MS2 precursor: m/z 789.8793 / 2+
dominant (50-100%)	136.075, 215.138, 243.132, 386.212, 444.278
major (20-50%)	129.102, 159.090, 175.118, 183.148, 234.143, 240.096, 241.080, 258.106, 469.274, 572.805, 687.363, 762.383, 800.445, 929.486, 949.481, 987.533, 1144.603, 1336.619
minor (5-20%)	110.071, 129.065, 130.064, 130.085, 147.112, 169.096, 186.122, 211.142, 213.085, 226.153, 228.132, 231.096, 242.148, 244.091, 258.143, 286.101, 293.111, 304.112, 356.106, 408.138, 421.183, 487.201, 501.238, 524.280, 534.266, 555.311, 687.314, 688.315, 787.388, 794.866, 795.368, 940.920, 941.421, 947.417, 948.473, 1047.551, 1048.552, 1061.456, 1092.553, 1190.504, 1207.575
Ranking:
  LEEDYELNEPLSK (confidence 99%)
Chemical formula: C69H107N15O27
Monoisotopic mass: 1577.7461 Da
Error: -1.3 ppm
Share of listed intensity explained: 41%
Bond coverage: 9 of 12
From protein: Leukocyte elastase inhibitor (SERPINB1, A0A671VW89)
Protein's organism: Sparus aurata
Fragment assignments:
y(1)-H2O+	129.10
y(1)-NH3+	130.09
Y immonium	136.08
y(1)+	147.11
a(2)+	215.14
y(2)+	234.14
b(2)+	243.13
int(EDY)	408.14
y(4)+	444.28
b(4)+	487.20
y(5)-H2O+	555.31
y(6)+	687.36
y(7)+	800.45
y(8)+	929.49
y(9)+	1092.55
y(10)+	1207.58
y(11)+	1336.62

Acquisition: In terms of species, the sample is from Sparus aurata. Digestion of the proteins employed trypsin. These spectra were measured on Q Exactive.